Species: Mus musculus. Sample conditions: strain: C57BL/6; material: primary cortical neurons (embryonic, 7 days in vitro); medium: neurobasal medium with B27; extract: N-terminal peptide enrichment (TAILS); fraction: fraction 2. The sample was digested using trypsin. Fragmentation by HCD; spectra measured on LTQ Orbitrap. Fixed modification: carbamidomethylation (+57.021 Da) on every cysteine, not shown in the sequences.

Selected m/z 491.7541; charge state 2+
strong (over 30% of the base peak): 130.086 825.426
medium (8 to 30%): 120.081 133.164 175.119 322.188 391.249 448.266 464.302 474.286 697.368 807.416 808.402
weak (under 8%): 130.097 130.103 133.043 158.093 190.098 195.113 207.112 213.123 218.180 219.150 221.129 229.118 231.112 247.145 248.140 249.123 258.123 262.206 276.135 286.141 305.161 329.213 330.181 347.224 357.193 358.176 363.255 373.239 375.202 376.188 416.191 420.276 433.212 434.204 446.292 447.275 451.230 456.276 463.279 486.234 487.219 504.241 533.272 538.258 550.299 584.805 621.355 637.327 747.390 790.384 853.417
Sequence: (me2)-EQFVEFR - 90%
Cleavages seen: 6 of 6
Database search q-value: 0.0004
From protein: Calumenin (Calu, O35887)
Explained peaks: 175.119 is y1 | 322.188 is y2 | 451.230 is y3 | 550.299 is y4 | 697.368 is y5 | 825.426 is y6 | 286.141 is b2 | 433.212 is b3 | 158.093 is y1-NH3 | 305.161 is y2-NH3 | 434.204 is y3-NH3 | 533.272 is y4-NH3 | 807.416 is y6-H2O | 790.384 is b6-H2O | 130.086 is a1 | 219.150 is FV-CO internal | 229.118 is VE internal | 247.145 is FV internal | 248.140 is QF-CO internal | 276.135 is QF internal | 358.176 is FVE-H2O internal | 375.202 is QFV internal | 376.188 is FVE internal | 120.081 is immonium F